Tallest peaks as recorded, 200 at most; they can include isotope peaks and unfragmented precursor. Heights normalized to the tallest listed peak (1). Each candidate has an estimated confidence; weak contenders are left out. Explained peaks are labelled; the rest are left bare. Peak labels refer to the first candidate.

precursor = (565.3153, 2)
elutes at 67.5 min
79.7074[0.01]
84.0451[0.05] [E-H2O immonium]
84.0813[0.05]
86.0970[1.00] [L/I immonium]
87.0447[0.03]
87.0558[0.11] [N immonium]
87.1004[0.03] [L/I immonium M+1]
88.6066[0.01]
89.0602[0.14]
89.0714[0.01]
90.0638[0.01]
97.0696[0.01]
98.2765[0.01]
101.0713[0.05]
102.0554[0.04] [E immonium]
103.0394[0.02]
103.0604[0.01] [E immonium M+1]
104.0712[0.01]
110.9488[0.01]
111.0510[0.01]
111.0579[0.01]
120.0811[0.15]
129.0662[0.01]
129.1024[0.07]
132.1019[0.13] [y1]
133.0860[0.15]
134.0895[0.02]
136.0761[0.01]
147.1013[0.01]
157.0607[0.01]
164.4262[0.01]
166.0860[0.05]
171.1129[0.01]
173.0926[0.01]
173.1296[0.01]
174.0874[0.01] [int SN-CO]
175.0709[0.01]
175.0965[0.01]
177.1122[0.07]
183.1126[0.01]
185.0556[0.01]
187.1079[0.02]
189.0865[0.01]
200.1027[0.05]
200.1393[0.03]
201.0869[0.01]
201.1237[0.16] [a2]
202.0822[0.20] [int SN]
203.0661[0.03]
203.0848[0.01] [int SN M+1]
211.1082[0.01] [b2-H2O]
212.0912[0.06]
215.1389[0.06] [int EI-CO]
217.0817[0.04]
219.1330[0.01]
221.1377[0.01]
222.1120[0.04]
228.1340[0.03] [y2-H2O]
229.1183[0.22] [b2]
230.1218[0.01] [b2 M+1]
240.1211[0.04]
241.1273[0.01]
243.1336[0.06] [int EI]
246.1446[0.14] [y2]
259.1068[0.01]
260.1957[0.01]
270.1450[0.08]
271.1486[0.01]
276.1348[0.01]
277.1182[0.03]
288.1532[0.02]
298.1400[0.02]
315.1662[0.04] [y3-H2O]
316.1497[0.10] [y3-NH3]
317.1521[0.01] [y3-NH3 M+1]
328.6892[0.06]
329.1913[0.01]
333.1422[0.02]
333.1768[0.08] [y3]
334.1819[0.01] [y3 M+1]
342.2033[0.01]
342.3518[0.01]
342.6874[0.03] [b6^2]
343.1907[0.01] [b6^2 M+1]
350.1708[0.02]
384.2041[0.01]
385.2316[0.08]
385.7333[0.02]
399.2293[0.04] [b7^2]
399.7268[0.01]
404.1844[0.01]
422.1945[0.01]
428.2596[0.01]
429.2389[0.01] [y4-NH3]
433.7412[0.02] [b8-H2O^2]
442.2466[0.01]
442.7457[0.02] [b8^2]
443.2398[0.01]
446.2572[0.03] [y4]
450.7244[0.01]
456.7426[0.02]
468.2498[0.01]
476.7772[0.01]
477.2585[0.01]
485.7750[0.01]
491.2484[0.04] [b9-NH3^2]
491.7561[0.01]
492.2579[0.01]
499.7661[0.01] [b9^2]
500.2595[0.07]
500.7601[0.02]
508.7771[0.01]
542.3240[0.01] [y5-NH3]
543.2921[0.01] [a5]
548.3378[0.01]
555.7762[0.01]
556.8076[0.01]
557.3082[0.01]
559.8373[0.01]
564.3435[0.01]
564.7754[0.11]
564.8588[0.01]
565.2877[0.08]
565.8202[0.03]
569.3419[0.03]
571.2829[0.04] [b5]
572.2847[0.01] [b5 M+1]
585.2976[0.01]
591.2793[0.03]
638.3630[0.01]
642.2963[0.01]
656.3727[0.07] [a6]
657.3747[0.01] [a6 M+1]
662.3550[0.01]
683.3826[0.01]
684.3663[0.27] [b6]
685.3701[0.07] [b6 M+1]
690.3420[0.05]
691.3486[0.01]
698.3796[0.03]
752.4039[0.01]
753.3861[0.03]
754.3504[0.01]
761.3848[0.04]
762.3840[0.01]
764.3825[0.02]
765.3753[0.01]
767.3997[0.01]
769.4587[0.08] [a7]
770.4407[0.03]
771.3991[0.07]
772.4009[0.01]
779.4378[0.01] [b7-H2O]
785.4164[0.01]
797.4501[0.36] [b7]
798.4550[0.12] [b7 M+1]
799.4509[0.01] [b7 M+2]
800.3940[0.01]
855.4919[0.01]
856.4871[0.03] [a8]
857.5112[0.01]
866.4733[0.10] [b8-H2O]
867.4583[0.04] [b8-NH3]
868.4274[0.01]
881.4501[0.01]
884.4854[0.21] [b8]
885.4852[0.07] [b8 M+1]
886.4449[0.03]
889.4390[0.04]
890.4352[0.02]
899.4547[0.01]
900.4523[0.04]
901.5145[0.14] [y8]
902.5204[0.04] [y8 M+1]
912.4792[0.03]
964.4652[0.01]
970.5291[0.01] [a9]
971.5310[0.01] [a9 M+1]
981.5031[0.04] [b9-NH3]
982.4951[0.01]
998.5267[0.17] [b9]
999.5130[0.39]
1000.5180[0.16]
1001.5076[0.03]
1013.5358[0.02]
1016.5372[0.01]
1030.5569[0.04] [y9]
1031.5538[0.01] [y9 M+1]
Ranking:
* VEGREIISNL (very strong, 99%)
Mods: none
Mass error: +1.9 ppm
Matched intensity: 57%
Backbone bonds with an ion: 7 of 9
Protein match: Splicing factor 3B subunit 1 (SF3B1, O75533)
Residues: 591-600
Protein's organism: Homo sapiens
Residues whose order the peaks leave open: G3-E5

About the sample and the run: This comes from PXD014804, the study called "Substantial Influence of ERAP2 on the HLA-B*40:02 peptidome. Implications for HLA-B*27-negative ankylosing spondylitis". Sample: Homo sapiens. The analysis was done without digesting the sample with a protease. Note that the data were acquired on Q Exactive with HCD fragmentation.